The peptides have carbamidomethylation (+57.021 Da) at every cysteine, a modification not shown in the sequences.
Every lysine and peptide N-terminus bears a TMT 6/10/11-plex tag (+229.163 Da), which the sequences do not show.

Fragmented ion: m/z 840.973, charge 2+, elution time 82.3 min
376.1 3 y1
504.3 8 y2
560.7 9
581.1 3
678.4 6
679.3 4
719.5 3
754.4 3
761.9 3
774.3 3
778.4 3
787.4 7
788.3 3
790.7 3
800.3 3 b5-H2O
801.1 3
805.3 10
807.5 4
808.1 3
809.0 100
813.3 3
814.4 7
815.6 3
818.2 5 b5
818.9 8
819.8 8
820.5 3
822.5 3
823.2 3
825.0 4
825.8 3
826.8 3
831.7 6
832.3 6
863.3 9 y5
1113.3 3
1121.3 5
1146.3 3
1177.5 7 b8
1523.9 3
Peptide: QITM[Oxidation]VPFDQK (probable)
Explained intensity: 13%; Backbone bonds with an ion: 3 of 9; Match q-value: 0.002; Protein's organism: Homo sapiens; Precursor neutral mass: 1679.931 Da; Residues whose order the peaks leave open: Q1-V5, P6-D8

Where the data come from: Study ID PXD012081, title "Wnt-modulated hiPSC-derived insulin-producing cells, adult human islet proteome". The sample was sourced from Homo sapiens. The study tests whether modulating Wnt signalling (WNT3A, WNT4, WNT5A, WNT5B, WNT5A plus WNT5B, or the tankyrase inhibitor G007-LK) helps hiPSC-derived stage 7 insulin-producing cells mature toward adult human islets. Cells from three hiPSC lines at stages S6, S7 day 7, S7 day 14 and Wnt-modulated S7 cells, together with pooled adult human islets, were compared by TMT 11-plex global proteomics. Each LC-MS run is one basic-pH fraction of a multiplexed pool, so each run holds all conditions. Sample details: run type: fraction series; material: hiPSC-derived pancreatic endocrine cells and adult pancreatic islets (mixed in TMT pool); extract: basic pH reversed-phase peptide fraction. The digestion used trypsin. The instrument in this experiment was Orbitrap Fusion; ions were fragmented by CID. Fragment masses are of low resolution, good to about 0.5 m/z.